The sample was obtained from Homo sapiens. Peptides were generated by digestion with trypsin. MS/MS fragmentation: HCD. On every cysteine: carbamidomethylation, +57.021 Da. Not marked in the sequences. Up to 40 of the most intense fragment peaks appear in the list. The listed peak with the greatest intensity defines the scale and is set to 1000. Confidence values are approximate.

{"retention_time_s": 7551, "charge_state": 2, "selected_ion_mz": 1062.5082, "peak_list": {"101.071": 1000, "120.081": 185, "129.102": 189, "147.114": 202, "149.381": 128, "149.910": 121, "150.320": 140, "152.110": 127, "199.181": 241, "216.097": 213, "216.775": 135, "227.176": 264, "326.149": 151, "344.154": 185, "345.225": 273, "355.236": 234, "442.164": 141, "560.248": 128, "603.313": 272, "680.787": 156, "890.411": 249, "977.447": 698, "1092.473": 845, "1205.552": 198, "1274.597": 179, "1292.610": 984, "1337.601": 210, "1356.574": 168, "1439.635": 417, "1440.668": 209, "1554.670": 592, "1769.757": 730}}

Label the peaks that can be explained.
* 101.071 = Imm-Q
* 120.081 = Imm-F
* 199.181 = a2
* 216.097 = int(QS)
* 227.176 = b2
* 344.154 = int(QSQ)
* 345.225 = y3
* 355.236 = b3
* 603.313 = y5
* 890.411 = y8
* 977.447 = y9
* 1092.473 = y10
* 1205.552 = y11
* 1274.597 = y12-H2O
* 1292.610 = y12
* 1439.635 = y13
* 1554.670 = y14
* 1769.757 = y16

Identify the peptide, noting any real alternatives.
* ILQSQDFSLDSSAEEEGLR (confidence 0.99)